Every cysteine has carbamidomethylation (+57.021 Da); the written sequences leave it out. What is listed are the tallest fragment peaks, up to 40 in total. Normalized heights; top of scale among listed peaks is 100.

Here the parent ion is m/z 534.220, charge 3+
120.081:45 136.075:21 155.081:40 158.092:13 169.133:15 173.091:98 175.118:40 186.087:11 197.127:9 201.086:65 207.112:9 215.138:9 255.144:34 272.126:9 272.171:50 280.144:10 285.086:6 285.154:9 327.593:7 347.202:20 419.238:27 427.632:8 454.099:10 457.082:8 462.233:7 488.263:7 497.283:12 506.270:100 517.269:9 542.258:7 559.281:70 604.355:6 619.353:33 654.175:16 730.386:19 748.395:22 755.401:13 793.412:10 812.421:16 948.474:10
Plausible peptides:
- AEAEAQAEELSFPR and an iron(III) ion in place of three protons (+52.911 Da), position not fixed by the fragments	90%
Measured neutral mass: 1599.638 Da
What each peak is: 506.270 y4, 173.091 a2, 201.086 b2, 272.171 y2, 120.081 imm. F, 175.118 y1, 255.144 y2-NH3, 619.353 y5, 419.238 y3, 748.395 y6, 730.386 y6-H2O, 158.092 y1-NH3, 948.474 y8, 272.126 b3, 488.263 y4-H2O

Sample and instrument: Sample organism: Mus musculus. Proximity labeling proteomics was used to identify the proteome of plaque-associated axonal spheroids in Alzheimer's disease model mice. Brain sections from 5XFAD mice were labeled using Lamp1 as the bait and compared with a control labeling reaction. The peptides result from digestion with trypsin. Instrument: Q Exactive, HCD.